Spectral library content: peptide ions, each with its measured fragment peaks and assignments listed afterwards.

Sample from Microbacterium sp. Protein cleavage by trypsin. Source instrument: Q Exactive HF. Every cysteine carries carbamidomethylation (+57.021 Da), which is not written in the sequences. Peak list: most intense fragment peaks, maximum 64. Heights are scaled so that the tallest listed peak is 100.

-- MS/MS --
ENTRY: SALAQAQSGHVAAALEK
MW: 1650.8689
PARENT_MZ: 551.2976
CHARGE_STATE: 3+
120.081	3,
129.102	27 = y1-H2O,
130.086	22 = y1-NH3,
131.082	100 = a2,
147.113	33 = y1,
155.081	7,
157.134	36 = AL-CO internal,
159.062	3,
159.077	75 = b2,
166.049	3,
172.108	10 = AQ-CO internal,
173.129	3,
182.092	3,
183.077	19,
185.128	23 = AL internal,
200.103	50 = AQ internal,
216.098	2 = QS internal,
227.139	15,
234.145	6,
239.096	3,
240.134	7,
254.150	3 = b3-H2O,
258.146	22 = y2-H2O,
271.141	11 = AQA internal,
272.131	2,
272.161	40 = b3,
276.156	19 = y2,
282.119	3 = SGH internal,
287.134	2 = AQS internal,
288.168	2,
311.134	6,
313.187	8 = LAQ internal,
328.162	3 = QAQ internal,
343.199	7 = b4,
384.222	3 = ALAQ internal,
389.240	8 = y3,
460.278	8 = y4,
481.217	2,
507.271	2,
531.318	9 = y5,
564.262	2,
580.291	2,
592.248	3,
594.297	3,
602.351	20 = y6,
646.831	3 = y13-NH3²⁺,
651.320	2,
680.308	4,
701.422	14 = y7,
707.381	2,
779.378	3,
793.387	3,
836.438	2,
838.475	4 = y8,
895.500	9 = y9,
906.487	2,
921.449	3,
982.528	21 = y10,
992.492	3,
1035.528	3,
1093.573	7 = y11-NH3,
1105.571	6,
1110.589	7 = y11,
1181.628	11 = y12
Conf.: 0.99

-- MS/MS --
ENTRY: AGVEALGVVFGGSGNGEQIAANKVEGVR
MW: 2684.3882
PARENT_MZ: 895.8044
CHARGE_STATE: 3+
185.165	10,
201.087	10 = EA internal,
213.159	19,
228.134	48 = b3,
229.118	10 = VE internal,
242.150	7 = QI internal,
255.133	7,
256.165	26 = GVV internal,
258.107	7 = EQ internal,
270.182	8 = LGV internal,
286.140	9 = GVE internal,
294.143	7,
299.170	22,
300.156	25 = VEA internal,
302.480	8,
311.136	10,
313.188	7 = QIA internal,
313.225	20,
329.145	24,
329.183	6 = a4,
331.209	59 = y3,
339.165	10 = b4-H2O,
341.217	15 = ALGV internal,
357.176	52 = b4,
383.193	23,
400.220	23 = a5,
410.202	9 = b5-H2O,
424.215	9,
425.242	28,
428.213	63 = b5,
460.250	47 = y4,
470.261	23,
482.262	22,
485.236	8,
496.276	25,
513.303	21 = a6,
541.298	27 = b6,
559.316	34 = y5,
570.323	19 = a7,
580.307	17 = b7-H2O,
584.303	10,
598.319	45 = b7,
669.394	8 = y6-H2O,
679.380	8 = b8-H2O,
687.412	16 = y6,
697.393	33 = b8,
796.458	16 = b9,
801.458	39 = y7,
814.405	26,
872.489	57 = y8,
885.450	7,
943.534	100 = b10,
945.487	10 = y19²⁺,
945.972	7,
995.014	7 = y20²⁺,
995.507	9 = y20²⁺+i,
1056.613	43 = y10,
1073.047	9 = y22²⁺,
1184.679	45 = y11,
1370.731	34 = y13,
1542.801	9,
1685.833	8 = y17,
1742.859	24 = b19,
1889.970	6 = y19
Conf.: 0.99